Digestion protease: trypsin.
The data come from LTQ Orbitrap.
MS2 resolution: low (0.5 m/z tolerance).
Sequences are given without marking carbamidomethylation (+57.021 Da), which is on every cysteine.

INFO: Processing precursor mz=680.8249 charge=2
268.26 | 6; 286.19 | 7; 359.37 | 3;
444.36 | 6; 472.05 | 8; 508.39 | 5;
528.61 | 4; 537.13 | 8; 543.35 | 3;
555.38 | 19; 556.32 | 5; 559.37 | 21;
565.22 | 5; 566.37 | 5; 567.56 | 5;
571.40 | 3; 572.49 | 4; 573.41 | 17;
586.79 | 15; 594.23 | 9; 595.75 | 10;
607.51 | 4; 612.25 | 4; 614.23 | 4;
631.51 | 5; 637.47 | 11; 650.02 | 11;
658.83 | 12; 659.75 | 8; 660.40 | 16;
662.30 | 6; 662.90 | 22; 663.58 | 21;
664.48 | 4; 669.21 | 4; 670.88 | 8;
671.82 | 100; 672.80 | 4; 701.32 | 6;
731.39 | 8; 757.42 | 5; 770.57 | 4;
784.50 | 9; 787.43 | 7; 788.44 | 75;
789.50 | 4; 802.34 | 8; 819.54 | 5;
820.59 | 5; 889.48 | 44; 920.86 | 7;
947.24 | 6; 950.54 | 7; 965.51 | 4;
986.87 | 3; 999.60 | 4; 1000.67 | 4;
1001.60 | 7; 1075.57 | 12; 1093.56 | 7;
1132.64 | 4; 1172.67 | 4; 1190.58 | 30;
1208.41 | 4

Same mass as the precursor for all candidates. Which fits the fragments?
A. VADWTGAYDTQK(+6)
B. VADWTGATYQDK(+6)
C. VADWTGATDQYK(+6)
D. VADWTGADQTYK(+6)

Option: B; peptide: VADWTGATYQDK(+6). Tally of matched b and y ions: 13 for A, 18 for B, 16 for C and 13 for D.

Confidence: 0.99
Peak labels:
* 286.19 = b3+
* 444.36 = a4+
* 555.38 = b5-H2O+
* 559.37 = y4+
* 573.41 = b5+
* 586.79 = y10-H2O++
* 595.75 = y10++
* 612.25 = b6-H2O+
* 660.40 = y5+
* 671.82 = parent-H2O++
* 701.32 = b7+
* 731.39 = y6+
* 784.50 = b8-H2O+
* 788.44 = y7+
* 789.50 = y7+ isotope
* 802.34 = b8+
* 889.48 = y8+
* 965.51 = b9+
* 1075.57 = y9+
* 1093.56 = b10+
* 1172.67 = y10-H2O+
* 1190.58 = y10+